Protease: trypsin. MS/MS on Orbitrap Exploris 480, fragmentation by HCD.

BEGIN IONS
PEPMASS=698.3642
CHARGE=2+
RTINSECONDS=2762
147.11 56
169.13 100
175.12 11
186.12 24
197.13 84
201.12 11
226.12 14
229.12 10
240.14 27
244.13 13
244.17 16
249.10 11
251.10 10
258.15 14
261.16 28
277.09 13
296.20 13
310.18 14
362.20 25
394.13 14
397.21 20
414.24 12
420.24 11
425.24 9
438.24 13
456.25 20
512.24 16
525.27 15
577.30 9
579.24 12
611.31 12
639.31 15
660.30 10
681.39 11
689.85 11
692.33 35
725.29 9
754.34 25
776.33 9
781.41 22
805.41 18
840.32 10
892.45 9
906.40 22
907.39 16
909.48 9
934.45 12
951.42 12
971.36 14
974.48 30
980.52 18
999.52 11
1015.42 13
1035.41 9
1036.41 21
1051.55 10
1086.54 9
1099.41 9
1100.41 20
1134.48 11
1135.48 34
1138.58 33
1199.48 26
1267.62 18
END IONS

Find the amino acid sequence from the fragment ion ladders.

The precursor ion at m/z 698.3642 carries charge 2+, so its neutral mass is 1394.714 Da.

y ions read from the C-terminal end; the starting point is water plus a proton (19.018):
y1 147.11: +128.09 = K
y2 310.18: +163.07 = Y
y3 397.21: +87.03 = S
y4 512.24: +115.03 = D
y5 611.31: +99.07 = V
y7 781.41: +170.10 = a mass that would fit A + V, or G + L/I
y8 909.48: +128.07 = Q
y9 980.52: +71.04 = A
y10 1051.55: +71.03 = A
y11 1138.58: +87.03 = S
y12 1267.62: +129.04 = E
Delta mass, final y ion to intact peptide (MH+): 128.10 = K

b series, read from the N-terminus, beginning at a proton (1.007):
b2 258.15: +257.14 = a mass that would fit E + K, or R + T
b(n) 999.52: +741.37 = an unassigned stretch
b(n) 1086.54: +87.02 = S
The whole peptide (MH+ - H2O) lies 291.17 above the last b ion, matching a mass that would fit K + Y

These steps get as far as KESAAQ{170.10}VDSYK, leaving the gaps open.

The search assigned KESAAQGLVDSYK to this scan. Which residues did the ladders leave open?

The gap of 170.10 is GL, calculated 170.106.
Whole peptide: calculated 1394.704 Da, measured 1394.714.

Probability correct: 90%
Peak annotations: 147.11 (y1), 1138.58 (y11), 240.14 (b2-H2O), 781.41 (y7), 397.21 (y3), 1267.62 (y12), 980.52 (y9), 512.24 (y4), 258.15 (b2), 310.18 (y2), 611.31 (y5), 689.85 (parent-NH3 2+), 999.52 (b10), 1051.55 (y10), 909.48 (y8), 892.45 (y8-NH3), 1086.54 (b11)
Likely also present: IGKDYDIEM(+15.99)NM(+15.99)DNYTNK [z=3] - 261.16 (y2), 362.20 (y3), 414.24 (b4), 525.27 (y4), 577.30 (b5), 639.31 (y5), 692.33 (b6), 754.34 (y6), 805.41 (b7), 934.45 (b8), 1015.42 (y8)